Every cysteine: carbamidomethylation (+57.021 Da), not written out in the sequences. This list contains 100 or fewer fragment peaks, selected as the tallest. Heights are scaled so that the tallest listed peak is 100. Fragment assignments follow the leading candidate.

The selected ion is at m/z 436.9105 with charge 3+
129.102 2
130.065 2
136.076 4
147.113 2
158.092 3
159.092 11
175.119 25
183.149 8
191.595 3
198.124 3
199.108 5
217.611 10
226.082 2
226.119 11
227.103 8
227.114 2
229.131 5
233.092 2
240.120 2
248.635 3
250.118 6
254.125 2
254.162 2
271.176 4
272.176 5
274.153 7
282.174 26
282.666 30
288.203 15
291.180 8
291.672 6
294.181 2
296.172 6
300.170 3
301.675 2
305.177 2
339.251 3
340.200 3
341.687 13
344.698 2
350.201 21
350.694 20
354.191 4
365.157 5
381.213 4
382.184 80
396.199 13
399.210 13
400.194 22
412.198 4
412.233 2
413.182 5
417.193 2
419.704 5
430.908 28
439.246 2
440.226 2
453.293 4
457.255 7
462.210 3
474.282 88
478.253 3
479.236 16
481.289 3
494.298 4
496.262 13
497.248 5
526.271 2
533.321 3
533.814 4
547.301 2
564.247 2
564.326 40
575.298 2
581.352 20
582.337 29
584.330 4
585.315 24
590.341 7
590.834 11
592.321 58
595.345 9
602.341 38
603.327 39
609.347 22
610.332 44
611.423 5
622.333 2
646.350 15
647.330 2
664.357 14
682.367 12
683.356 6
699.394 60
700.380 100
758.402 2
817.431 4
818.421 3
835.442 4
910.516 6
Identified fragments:
m/z 175.119: y1 +R
m/z 288.203: y2 +L
m/z 474.282: y3 +W
m/z 603.327: y4 +E
m/z 700.380: y5 +P
m/z 350.694: y5++
m/z 910.516: y7 +PL
m/z 399.210: b4
m/z 496.262: b5 +P
m/z 248.635: b5++
m/z 609.347: b6 +L
m/z 305.177: b6++
m/z 835.442: b8 +PE
m/z 158.092: y1-NH3
m/z 271.176: y2-NH3
m/z 457.255: y3-NH3
m/z 229.131: y3-NH3++
m/z 585.315: y4-H2O
m/z 682.367: y5-H2O
m/z 683.356: y5-NH3
m/z 341.687: y5-H2O++
m/z 254.125: b3-NH3
m/z 382.184: b4-NH3
m/z 191.595: b4-NH3++
m/z 478.253: b5-H2O
m/z 479.236: b5-NH3
m/z 240.120: b5-NH3++
m/z 592.321: b6-NH3
m/z 296.172: b6-H2O++
m/z 344.698: b7-H2O++
m/z 817.431: b8-H2O
m/z 818.421: b8-NH3
m/z 581.352: a6
m/z 430.908: precursor-H2O+++
m/z 198.124: int QP-CO
m/z 199.108: int PE-CO
m/z 226.119: int QP
m/z 227.103: int PE
m/z 272.176: int WL-CO
m/z 300.170: int WL
m/z 413.182: int PEW
m/z 159.092: Imm-W
Proposed sequence: GRGQPLPEWLR
Chance of being right: 0.75

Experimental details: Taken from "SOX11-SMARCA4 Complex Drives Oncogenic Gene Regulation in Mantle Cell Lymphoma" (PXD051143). organism=Homo sapiens. Conditions of this sample: strain: JVM2; material: nuclear protein extract; genotype: BioID2 only (control); treatment: doxycycline 0.1 ug/mL and biotin 50 uM; time: 24 h; extract: streptavidin pull-down of biotinylated proteins. For digestion, trypsin was used. MS/MS on Orbitrap Fusion Lumos, fragmentation by HCD.